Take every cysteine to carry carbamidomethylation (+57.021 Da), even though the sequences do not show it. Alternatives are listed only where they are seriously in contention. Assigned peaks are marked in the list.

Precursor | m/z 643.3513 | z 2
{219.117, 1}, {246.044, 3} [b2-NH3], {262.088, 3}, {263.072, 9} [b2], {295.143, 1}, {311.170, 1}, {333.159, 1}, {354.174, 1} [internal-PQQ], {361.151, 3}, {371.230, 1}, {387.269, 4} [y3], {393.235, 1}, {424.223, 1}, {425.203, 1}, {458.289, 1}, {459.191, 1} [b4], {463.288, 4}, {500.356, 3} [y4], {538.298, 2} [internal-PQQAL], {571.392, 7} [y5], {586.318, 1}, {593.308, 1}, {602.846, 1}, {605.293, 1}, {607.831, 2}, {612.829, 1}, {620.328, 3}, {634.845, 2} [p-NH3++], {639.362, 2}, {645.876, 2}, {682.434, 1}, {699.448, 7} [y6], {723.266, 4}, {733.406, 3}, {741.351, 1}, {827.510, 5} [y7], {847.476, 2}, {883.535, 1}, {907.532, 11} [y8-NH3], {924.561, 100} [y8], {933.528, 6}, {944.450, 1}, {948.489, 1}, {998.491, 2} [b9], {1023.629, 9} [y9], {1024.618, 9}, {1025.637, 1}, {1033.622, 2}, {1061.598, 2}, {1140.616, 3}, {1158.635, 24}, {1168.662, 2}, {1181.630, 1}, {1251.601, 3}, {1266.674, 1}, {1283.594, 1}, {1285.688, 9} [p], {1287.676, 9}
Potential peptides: {"N(+0.98)M(+15.99)VPQQALVIR": 0.99}
Mods: deamidation on N1 and oxidation on M2
Formula: C55H96N16O17S
Calculated monoisotopic mass: 1284.6860 Da
Precursor error: +1.6 ppm
Cleavages seen: 8 of 10
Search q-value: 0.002
Precursor neutral mass: 1284.688 Da

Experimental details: The analysed material came from Mus musculus. Camk2a+ excitatory neurons in mice were labelled in vivo with a cell-type-specific BONCAT tool (mutant PheRS expressed under Camk2a-Cre), brain regions were dissected, and labelled nascent proteins were enriched and analysed by LC-MS. These runs compare cortex from a BONCAT transgenic mouse with a wild-type background control to identify labelled neuronal proteins. The sample: extract: BONCAT-labelled protein enrichment (DBCO beads). The digesting enzyme was trypsin. The instrument used was timsTOF Pro.